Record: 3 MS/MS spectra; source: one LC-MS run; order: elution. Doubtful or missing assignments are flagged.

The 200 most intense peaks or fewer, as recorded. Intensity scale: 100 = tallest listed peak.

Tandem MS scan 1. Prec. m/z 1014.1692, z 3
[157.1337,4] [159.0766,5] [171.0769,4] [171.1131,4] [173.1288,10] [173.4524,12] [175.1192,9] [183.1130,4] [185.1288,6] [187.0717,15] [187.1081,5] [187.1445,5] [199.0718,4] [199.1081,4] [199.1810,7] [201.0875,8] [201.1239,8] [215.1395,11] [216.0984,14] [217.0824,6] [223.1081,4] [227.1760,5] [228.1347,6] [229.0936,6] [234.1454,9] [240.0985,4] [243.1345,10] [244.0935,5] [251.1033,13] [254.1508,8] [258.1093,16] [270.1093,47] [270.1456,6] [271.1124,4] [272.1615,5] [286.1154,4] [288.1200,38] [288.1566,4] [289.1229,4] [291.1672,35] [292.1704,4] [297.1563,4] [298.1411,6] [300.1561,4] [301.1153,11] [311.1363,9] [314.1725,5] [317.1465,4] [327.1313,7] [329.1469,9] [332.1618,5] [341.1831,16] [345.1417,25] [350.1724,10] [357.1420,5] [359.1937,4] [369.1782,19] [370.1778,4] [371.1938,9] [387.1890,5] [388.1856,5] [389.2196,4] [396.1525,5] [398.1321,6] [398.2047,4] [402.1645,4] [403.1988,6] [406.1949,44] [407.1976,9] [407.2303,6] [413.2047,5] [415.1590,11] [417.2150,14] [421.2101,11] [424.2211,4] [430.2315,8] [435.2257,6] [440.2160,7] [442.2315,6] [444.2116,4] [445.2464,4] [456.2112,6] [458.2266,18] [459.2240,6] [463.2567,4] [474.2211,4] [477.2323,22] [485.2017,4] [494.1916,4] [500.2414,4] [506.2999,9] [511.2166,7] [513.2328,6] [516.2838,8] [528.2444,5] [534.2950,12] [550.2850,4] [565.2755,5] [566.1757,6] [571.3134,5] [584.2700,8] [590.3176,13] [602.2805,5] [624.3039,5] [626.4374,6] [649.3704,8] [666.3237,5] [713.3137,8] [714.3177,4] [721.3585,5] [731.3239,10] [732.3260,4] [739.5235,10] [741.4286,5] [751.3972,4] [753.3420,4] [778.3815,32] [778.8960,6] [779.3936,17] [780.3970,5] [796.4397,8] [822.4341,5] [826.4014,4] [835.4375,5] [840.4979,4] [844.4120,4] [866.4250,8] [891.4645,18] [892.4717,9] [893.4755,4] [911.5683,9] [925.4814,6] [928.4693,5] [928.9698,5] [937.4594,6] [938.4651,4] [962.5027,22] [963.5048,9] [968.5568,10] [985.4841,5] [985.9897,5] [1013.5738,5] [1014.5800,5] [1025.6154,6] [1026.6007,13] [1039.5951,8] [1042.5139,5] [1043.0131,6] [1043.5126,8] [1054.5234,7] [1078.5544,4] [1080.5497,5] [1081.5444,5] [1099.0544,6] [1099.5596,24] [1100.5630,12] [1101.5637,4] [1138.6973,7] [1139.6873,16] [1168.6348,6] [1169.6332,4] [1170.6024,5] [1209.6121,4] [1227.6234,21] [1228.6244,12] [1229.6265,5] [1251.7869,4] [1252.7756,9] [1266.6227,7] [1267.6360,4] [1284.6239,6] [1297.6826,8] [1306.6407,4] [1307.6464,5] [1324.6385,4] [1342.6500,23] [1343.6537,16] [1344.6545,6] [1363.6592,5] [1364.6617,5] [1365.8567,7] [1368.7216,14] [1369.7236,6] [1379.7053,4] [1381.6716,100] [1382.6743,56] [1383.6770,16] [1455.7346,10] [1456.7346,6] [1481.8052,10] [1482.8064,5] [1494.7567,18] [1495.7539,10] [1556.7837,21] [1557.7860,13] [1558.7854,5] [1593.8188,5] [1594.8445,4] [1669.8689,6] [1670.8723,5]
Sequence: ADTVSGAEIINNGEITIDGAHAIGMLAN(deam)GSK - very high, 99%
Modified residues: deamidation on N28; Chemical formula: C127H210N36O48S; Matched intensity: 53%; Organism: Fusobacterium nucleatum; Order taken from the database: A1-D2, G6-A7, G13-E14, S30-K31
Marked peaks:
157.1337 internal AI-CO
159.0766 a2
171.1131 internal IG
173.1288 internal TV-CO
183.1130 internal TV-H2O
185.1288 internal AI
187.0717 b2
187.1081 internal VS
187.1445 internal IT-CO
199.0718 internal DT-H2O
199.1810 internal II-CO
201.0875 internal AE
201.1239 internal TV
215.1395 internal IT
216.0984 internal SGA
217.0824 internal DT
227.1760 internal II
228.1347 internal IN
229.0936 internal NN
234.1454 y2
240.0985 internal GAE-H2O
243.1345 internal EI
244.0935 internal DGA
258.1093 internal GAE
270.1093 b3-H2O
270.1456 internal TVS-H2O
271.1124 b3-H2O isotope
286.1154 internal NNG
288.1200 b3
288.1566 internal TVS
289.1229 b3 isotope
291.1672 y3
292.1704 y3 isotope
300.1561 internal GEI
301.1153 internal NGE
314.1725 internal AEI
345.1417 internal SGAE
359.1937 a4
369.1782 b4-H2O
370.1778 b4-H2O isotope
371.1938 internal GAEI
387.1890 b4
388.1856 y4-H2O
406.1949 y4
407.1976 y4 isotope
415.1590 internal NNGE
456.2112 b5-H2O
459.2240 y5-H2O
474.2211 b5
477.2323 y5
513.2328 b6-H2O
550.2850 y11^2
584.2700 b7-H2O
590.3176 y6
602.2805 b7
713.3137 b8-H2O
714.3177 b8-H2O isotope
721.3585 y7
731.3239 b8
732.3260 b8 isotope
778.3815 y8
778.8960 y16^2
826.4014 b9-H2O
835.4375 y17^2
844.4120 b9
891.4645 y9
892.4717 y9 isotope
893.4755 y9 2nd isotope
928.4693 y19^2
928.9698 y19^2 isotope
962.5027 y10
963.5048 y10 isotope
985.4841 y20^2
985.9897 y20^2 isotope
1042.5139 y21^2
1043.0131 y21^2 isotope
1043.5126 y21^2 2nd isotope
1081.5444 y11-H2O
1099.0544 y22^2
1099.5596 y11
1100.5630 y11 isotope
1101.5637 y11 2nd isotope
1170.6024 y12
1209.6121 y13-H2O
1227.6234 y13
1228.6244 y13 isotope
1229.6265 y13 2nd isotope
1324.6385 y14-H2O
1342.6500 y14
1343.6537 y14 isotope
1344.6545 y14 2nd isotope
1455.7346 y15
1456.7346 y15 isotope
1556.7837 y16
1557.7860 y16 isotope
1558.7854 y16 2nd isotope
1669.8689 y17
1670.8723 y17 isotope

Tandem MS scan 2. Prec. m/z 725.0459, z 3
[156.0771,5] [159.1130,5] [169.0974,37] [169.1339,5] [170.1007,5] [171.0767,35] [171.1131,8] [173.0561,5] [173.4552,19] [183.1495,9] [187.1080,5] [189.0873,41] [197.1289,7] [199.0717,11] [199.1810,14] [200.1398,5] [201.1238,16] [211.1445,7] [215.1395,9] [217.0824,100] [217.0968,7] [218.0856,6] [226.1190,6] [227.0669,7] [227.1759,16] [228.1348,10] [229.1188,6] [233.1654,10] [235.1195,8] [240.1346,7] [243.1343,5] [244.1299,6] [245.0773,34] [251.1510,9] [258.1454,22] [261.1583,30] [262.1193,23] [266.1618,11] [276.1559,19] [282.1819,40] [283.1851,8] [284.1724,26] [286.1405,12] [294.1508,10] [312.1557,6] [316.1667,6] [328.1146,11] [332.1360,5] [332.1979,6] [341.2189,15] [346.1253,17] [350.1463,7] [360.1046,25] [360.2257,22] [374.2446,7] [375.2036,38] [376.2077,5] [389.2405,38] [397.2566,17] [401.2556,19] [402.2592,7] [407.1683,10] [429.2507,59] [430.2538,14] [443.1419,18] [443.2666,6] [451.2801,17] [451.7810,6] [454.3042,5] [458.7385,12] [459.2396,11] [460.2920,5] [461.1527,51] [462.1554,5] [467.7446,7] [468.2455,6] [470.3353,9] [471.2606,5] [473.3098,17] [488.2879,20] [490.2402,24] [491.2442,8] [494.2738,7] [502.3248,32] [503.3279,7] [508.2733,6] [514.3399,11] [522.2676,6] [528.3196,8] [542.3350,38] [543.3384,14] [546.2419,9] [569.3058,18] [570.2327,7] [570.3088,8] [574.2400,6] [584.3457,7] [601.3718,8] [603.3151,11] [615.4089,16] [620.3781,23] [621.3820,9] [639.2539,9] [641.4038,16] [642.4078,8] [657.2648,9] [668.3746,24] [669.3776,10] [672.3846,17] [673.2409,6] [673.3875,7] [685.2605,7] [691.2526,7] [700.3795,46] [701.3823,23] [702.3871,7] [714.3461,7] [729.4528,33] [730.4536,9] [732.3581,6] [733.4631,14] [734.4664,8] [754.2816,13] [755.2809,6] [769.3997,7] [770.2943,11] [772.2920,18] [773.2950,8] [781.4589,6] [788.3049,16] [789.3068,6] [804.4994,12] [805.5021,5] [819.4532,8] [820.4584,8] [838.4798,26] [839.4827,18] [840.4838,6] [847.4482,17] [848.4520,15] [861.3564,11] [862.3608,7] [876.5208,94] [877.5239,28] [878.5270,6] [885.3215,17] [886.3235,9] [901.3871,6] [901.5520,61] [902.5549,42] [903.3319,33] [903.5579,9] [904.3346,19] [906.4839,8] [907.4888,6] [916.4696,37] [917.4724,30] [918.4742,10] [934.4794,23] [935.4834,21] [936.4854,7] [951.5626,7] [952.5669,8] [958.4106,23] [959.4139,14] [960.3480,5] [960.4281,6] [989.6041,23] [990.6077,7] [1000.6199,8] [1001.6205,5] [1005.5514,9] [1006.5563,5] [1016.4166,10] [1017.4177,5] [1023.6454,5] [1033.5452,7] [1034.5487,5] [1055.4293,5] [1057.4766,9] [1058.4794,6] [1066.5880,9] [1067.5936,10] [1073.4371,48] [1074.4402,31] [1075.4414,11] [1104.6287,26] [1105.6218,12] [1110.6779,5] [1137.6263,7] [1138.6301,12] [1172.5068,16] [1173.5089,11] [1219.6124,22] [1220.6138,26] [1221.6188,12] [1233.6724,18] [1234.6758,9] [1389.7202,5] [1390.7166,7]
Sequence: DPHGDYSMIGVVPAIFIVNK via the M+1 peak - very high, 99%
Modified residues: none; Chemical formula: C100H154N24O28S; Matched intensity: 20%; Organism: Fusobacterium nucleatum; Order taken from the database: D1-H3, D5-Y6, N19-K20
Marked peaks:
244.1299 y2-NH3
261.1583 y2
332.1360 b3-H2O
350.1463 b3
360.2257 y3
407.1683 b4
451.2801 y8^2
451.7810 y8^2 isotope
473.3098 y4
620.3781 y5
621.3820 y5 isotope
657.2648 a6
685.2605 b6
733.4631 y6
734.4664 y6 isotope
754.2816 b7-H2O
755.2809 b7-H2O isotope
772.2920 b7
773.2950 b7 isotope
804.4994 y7
805.5021 y7 isotope
885.3215 b8-H2O
886.3235 b8-H2O isotope
901.5520 y8
902.5549 y8 isotope
903.3319 b8
903.5579 y8 2nd isotope
904.3346 b8 isotope
1000.6199 y9
1001.6205 y9 isotope
1016.4166 b9
1017.4177 b9 isotope
1055.4293 b10-H2O
1073.4371 b10
1074.4402 b10 isotope
1075.4414 b10 2nd isotope
1172.5068 b11
1173.5089 b11 isotope

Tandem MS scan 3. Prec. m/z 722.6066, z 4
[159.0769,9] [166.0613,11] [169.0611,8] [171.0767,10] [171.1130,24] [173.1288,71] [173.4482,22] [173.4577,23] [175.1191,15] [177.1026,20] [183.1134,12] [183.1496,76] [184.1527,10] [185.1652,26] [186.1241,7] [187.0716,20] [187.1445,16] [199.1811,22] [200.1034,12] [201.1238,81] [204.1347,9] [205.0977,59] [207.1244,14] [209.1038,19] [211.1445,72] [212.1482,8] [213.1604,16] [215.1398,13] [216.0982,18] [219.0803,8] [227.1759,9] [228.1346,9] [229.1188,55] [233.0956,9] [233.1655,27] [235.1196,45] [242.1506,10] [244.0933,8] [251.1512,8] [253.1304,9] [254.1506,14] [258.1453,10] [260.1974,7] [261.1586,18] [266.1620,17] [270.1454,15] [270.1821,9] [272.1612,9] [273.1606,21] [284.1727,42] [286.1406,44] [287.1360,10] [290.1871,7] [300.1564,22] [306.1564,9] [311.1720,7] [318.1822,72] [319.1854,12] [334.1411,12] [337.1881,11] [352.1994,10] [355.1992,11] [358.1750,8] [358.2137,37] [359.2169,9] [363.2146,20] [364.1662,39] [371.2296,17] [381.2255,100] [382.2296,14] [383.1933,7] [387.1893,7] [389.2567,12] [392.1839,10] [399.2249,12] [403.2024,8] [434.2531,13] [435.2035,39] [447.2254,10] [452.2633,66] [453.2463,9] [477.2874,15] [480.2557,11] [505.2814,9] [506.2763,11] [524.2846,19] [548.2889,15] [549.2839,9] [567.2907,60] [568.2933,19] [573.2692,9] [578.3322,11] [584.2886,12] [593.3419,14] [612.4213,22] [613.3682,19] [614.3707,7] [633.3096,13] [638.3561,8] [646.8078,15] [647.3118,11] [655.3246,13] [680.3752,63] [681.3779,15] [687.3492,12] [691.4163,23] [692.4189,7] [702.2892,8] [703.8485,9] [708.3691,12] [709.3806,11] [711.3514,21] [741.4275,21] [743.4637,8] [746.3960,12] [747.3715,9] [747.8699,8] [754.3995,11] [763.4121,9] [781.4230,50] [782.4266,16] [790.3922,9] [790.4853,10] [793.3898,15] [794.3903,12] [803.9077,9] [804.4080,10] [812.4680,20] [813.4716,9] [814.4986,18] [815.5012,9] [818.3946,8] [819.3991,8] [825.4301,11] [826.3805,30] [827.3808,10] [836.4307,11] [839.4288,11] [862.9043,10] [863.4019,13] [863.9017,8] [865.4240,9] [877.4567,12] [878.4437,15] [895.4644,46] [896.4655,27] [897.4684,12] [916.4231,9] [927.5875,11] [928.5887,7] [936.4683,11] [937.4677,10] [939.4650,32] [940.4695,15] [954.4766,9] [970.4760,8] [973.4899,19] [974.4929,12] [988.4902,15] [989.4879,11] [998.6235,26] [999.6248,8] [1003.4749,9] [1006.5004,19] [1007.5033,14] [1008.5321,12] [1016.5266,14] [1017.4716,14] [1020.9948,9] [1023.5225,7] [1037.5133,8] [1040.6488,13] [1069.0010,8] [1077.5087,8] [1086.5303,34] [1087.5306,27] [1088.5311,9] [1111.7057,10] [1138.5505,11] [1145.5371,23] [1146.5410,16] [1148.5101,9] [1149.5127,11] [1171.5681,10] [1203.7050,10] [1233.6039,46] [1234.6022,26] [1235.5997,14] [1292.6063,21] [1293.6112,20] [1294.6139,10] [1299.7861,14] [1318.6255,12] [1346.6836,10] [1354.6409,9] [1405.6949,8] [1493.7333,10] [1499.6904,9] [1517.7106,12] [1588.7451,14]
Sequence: FGIVEGLMTTIHAYTN(deam)DQNTLDAPHK - moderate, 80%; else FGIVEGLMTTIHAYTNDQNTLDAPHK via the M+1 peak - very low, 10%
Organism: Fusobacterium nucleatum
Marked peaks (best match):
177.1026 a2
205.0977 b2
266.1620 y2-H2O
270.1821 internal GIV
284.1727 y2
286.1406 internal VEG
290.1871 a3
300.1564 internal EGL
306.1564 internal APH
318.1822 b3
319.1854 b3 isotope
352.1994 internal TIH
363.2146 y3-H2O
381.2255 y3
382.2296 y3 isotope
399.2249 internal GIVE
403.2024 internal GLMT
434.2531 y4-H2O
447.2254 internal LMTT
452.2633 y4
453.2463 internal TTIH
549.2839 y5-H2O
567.2907 y5
568.2933 y5 isotope
680.3752 y6
681.3779 y6 isotope
763.4121 y7-H2O
781.4230 y7
782.4266 y7 isotope
863.4019 y15^2
863.9017 y15^2 isotope
877.4567 y8-H2O
878.4437 y8-NH3
895.4644 y8
896.4655 y8 isotope
897.4684 y8 2nd isotope
1006.5004 y9-NH3
1007.5033 y9-NH3 isotope
1020.9948 y18^2
1023.5225 y9
1077.5087 y19-H2O^2
1138.5505 y10
1171.5681 y21^2
1499.6904 y13-H2O

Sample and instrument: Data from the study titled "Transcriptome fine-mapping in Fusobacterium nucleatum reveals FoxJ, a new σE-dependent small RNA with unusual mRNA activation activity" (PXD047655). The sample material stems from Fusobacterium nucleatum subsp. nucleatum ATCC 23726. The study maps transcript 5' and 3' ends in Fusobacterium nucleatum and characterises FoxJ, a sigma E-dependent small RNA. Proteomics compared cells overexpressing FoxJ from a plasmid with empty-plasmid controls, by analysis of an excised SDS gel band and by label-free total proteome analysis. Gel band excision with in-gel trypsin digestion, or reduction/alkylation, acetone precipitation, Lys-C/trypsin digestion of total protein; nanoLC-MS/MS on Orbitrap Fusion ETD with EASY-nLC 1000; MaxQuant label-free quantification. Experimental condition: strain: ATCC 23726; material: cells; genome: NZ_CP028109.1. Enzyme used for proteolysis: trypsin. Recorded with HCD fragmentation (instrument: Orbitrap Fusion).